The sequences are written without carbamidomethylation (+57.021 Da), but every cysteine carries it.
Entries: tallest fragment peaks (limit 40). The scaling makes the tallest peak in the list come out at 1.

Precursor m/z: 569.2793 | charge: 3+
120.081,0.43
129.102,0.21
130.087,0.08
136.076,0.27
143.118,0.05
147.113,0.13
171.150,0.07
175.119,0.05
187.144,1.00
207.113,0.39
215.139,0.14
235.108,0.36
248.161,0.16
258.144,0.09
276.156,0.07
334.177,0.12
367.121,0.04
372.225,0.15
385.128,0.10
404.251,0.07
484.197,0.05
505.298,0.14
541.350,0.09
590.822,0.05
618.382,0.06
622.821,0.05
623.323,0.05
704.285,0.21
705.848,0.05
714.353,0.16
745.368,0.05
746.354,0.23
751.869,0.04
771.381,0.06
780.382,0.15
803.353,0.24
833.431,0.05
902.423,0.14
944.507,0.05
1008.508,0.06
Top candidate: TICSHVENM(+15.99)ITGVTK
Match confidence: very high
Elemental formula: C70H120N20O25S2 | Cleavages seen: 8 of 14 | From protein: Large ribosomal subunit protein uL6 alpha-beta domain-containing protein (Esi_0010_0136, D8LC26) | Position in protein: 70-84 | Organism: Ectocarpus siliculosus | Stretches of unproven order: T1-I2, C3-S4, H5-V6, E7-M9, G12-V13
Assigned peaks: 129.102 y1-H2O | 130.087 y1-NH3 | 147.113 y1 | 187.144 a2 | 215.139 b2 | 248.161 y2 | 258.144 internal-TGV | 367.121 internal-CSH-H2O | 385.128 internal-CSH | 404.251 y4 | 484.197 internal-CSHV | 505.298 y5 | 590.822 y11-CH4SO^2 | 618.382 y6 | 622.821 y11^2 | 623.323 y11^2 M+1 | 714.353 y13-CH4SO^2 | 746.354 y13^2 | 944.507 y9-CH4SO | 1008.508 y9

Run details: The specimen is from Ectocarpus siliculosus. Recorded for this sample: strain: Ec32; material: histones from isolated nuclei; extract: acid-extracted histones, SDS-PAGE gel band, protease digest. The enzyme used for digestion was trypsin. Mass spectrometer: Q Exactive HF-X. Fragmentation method: HCD.